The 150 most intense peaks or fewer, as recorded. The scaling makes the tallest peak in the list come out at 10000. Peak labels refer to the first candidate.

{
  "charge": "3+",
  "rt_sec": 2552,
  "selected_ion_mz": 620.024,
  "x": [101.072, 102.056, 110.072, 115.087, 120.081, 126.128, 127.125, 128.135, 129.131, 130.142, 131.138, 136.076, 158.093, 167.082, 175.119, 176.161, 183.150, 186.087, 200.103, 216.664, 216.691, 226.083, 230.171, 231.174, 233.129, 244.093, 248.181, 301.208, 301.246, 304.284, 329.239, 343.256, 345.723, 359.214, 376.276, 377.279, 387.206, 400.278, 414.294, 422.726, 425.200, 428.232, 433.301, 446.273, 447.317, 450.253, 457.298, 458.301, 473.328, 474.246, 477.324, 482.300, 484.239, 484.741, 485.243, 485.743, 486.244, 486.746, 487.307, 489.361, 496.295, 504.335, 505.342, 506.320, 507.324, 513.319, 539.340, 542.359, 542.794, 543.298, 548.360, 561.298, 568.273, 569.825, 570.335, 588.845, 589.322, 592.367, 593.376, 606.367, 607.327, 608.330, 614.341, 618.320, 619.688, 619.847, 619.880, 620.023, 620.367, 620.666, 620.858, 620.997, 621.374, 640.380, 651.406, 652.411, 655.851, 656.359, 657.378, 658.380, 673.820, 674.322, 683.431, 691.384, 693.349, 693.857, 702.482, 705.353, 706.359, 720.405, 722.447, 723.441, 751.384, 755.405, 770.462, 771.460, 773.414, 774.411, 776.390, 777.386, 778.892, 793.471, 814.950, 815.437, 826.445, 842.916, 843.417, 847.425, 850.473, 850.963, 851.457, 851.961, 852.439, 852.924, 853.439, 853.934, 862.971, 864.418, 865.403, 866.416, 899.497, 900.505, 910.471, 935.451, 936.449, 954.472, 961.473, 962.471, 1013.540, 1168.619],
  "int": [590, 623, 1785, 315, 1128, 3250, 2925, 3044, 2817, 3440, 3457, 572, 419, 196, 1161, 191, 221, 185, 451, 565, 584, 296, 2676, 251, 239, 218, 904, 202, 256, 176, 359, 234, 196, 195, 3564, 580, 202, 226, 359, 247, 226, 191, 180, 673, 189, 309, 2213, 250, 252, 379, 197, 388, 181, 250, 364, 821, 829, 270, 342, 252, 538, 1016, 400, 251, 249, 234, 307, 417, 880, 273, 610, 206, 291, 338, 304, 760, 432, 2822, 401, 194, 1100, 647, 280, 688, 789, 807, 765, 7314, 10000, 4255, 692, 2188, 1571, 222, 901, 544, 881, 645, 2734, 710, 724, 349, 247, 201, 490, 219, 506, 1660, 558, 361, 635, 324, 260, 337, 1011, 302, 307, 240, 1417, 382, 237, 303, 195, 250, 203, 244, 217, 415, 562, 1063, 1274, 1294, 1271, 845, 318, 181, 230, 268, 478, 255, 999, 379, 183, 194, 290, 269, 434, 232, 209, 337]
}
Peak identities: y1 +K[TMT6plex] at 376.276; y2 +T at 477.324; y3 +A at 548.360; y5 +GD at 720.405; y9 at 1168.619; b2^2 +[TMT6plex]-CK[TMT6plex] at 345.723; b5^2 +PGF at 496.295; b6^2 +F at 569.825; b8^2 +GD at 655.851; b3-NH3 at 770.462; prec-NH3^3 at 614.341; prec^3 at 620.023; Imm-F at 120.081; cleaved tag at 230.171; reporter at 126.128; reporter at 127.125; reporter at 128.135; reporter at 129.131; reporter at 130.142; reporter at 131.138; cleaved tag 13C at 231.174; y1 13C at 377.279; b8^2 13C at 656.359; b3-NH3 13C at 771.460
Candidate sequences:
#1 [TMT6plex]-CK[TMT6plex]PGFFGDATK[TMT6plex]: 0.99
Modifications: a TMT 6/10/11-plex tag on the N-terminus, a TMT 6/10/11-plex tag on K2 and a TMT 6/10/11-plex tag on K11
From protein: Heparan sulfate proteoglycan 2 (Hspg2, F1LTJ5)
Residues: 811-821
Precursor neutral mass: 1857.050 Da
Order taken from the database: C1-K2, P3-F5, G7-D8

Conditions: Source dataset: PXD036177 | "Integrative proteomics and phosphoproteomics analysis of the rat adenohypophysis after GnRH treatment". The biological material was derived from Rattus norvegicus. Recorded for this sample: material: adenohypophysis; multiplexed conditions: negative control and GnRH (gonadorelin) treated. The protease used was trypsin. Acquired on Q Exactive HF with HCD.